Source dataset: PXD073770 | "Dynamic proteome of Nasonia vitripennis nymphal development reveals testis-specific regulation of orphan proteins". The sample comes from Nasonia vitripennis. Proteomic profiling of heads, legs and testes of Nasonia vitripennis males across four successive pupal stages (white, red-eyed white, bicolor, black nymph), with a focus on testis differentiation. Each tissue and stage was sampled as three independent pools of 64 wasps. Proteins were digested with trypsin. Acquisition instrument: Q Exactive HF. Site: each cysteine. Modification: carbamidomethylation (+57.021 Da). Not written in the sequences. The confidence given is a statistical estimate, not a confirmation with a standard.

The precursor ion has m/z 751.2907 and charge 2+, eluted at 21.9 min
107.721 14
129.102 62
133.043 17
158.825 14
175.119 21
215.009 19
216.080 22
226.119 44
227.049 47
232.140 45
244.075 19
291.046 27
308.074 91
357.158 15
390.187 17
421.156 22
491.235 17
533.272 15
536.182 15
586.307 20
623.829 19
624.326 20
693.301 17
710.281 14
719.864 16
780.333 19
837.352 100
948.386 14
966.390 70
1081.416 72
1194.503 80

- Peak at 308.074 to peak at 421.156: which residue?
  Spacing 113.082 -> leucine or isoleucine (L/I), residue mass 113.084.

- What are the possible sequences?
    CM[+15.9949]LDEGSCTAEGR - 99%

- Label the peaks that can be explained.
  y8 = 837.35 | b2 = 308.07 | y11 = 1194.50 | y10 = 1081.42 | y9 = 966.39 | y2 = 232.14 | b3 = 421.16 | y1 = 175.12 | b2-CH4SO = 244.08 | y7 = 780.33 | y6 = 693.30 | a1 = 133.04 | b4 = 536.18 | y5 = 533.27 | b3-CH4SO = 357.16 | y9-H2O = 948.39

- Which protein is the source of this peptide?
  Uncharacterized protein (103316482, A0A7M7H6D6), residues 47 to 59.

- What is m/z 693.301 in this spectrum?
  The ion at m/z 693.301 is y6, corresponding to the last 6 residues (CTAEGR), charge 1+.

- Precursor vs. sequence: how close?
  By calculation the m/z is 751.2894, which means an error of +1.7 ppm.